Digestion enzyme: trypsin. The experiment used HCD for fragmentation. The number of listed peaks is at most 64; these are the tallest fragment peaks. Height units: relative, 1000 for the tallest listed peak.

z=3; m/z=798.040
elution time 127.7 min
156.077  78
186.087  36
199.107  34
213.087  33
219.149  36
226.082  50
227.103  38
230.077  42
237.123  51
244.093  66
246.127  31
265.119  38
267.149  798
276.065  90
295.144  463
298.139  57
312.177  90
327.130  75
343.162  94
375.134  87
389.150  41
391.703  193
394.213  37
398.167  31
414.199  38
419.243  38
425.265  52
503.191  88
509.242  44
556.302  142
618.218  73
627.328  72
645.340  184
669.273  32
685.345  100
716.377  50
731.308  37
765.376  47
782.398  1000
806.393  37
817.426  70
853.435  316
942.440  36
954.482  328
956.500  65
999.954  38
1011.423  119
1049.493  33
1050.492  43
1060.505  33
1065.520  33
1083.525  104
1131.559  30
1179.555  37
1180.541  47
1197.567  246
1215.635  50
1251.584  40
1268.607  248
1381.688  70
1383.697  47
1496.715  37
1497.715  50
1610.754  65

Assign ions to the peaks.
ion	m/z
y1+	156.077
AN internal	186.087
PE-CO internal	199.107
NE-H2O internal	226.082
PE internal	227.103
ND internal	230.077
NE internal	244.093
a2+	267.149
DC(cam) internal	276.065
b2+	295.144
APE internal	298.139
y2+	312.177
LND internal	343.162
VDC(cam) internal	375.134
DC(cam)L internal	389.150
y6++	391.703
b3+	394.213
NDLA internal	414.199
y3+	425.265
DC(cam)LN internal	503.191
b4+	509.242
y4+	556.302
PEMIR internal	627.328
b5+	669.273
y5+	685.345
y6-NH3+	765.376
y6+	782.398
y7+	853.435
y16++	942.440
y8+	954.482
y17++	999.954
b8+	1011.423
y18++	1049.493
y9-H2O+	1065.520
y9+	1083.525
y10-H2O+	1179.555
y10-NH3+	1180.541
y10+	1197.567
y11-NH3+	1251.584
y11+	1268.607
y12+	1381.688
y13+	1496.715
y13+ iso1	1497.715
y14+	1610.754

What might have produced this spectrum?
FFVDC(cam)LNDLANETAPEMIRH
Match probability: 99%
Competing matches: none in contention

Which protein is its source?
DUF4375 domain-containing protein (B9G79_10655, A0A1Z3N945, Bdellovibrio bacteriovorus), residues 153 to 172.

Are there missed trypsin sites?
1, after R19.

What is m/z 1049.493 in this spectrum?
The peak at m/z 1049.493 comes from y18++, that is, the last 18 residues (VDCLNDLANETAPEMIRH), charge 2+.

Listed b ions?
b2, b3, b4, b5 and b8.